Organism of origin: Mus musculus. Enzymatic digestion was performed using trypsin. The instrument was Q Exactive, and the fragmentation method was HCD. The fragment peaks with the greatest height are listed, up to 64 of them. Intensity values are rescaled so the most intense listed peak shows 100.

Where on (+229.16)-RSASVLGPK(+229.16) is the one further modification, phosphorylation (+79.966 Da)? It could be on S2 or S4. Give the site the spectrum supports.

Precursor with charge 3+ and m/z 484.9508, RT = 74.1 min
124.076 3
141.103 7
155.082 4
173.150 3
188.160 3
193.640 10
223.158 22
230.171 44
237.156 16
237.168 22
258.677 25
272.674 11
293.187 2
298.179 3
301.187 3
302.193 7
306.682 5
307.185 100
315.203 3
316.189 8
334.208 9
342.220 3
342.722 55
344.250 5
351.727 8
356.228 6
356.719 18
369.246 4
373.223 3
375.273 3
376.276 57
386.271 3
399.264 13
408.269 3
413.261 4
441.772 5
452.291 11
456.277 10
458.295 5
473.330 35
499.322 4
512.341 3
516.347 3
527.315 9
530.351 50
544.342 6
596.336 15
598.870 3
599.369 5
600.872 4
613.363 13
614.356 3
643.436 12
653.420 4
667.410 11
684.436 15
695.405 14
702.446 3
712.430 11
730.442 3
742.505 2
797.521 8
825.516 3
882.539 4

The signal assigned to b2++ at 237.156, b3++ at 272.674 and b3 at 544.342 is compatible with S4 and not with S2. Assigned site S4: (+229.16)-RSAS(+79.97)VLGPK(+229.16).

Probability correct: 99%
Ions assigned:
m/z 376.276: y1
m/z 473.330: y2
m/z 237.168: y2++
m/z 530.351: y3
m/z 643.436: y4
m/z 742.505: y5
m/z 386.271: b1
m/z 193.640: b1++
m/z 237.156: b2++
m/z 544.342: b3
m/z 272.674: b3++
m/z 512.341: y3-H2O
m/z 456.277: b2-NH3
m/z 527.315: b3-NH3
m/z 613.363: b4-H3PO4
m/z 307.185: b4-H3PO4++
m/z 712.430: b5-H3PO4
m/z 356.719: b5-H3PO4++
m/z 825.516: b6-H3PO4
m/z 413.261: b6-H3PO4++
m/z 882.539: b7-H3PO4
m/z 441.772: b7-H3PO4++
m/z 516.347: a3
m/z 452.291: precursor-H3PO4+++
m/z 155.082: internal GP
m/z 230.171: whole tag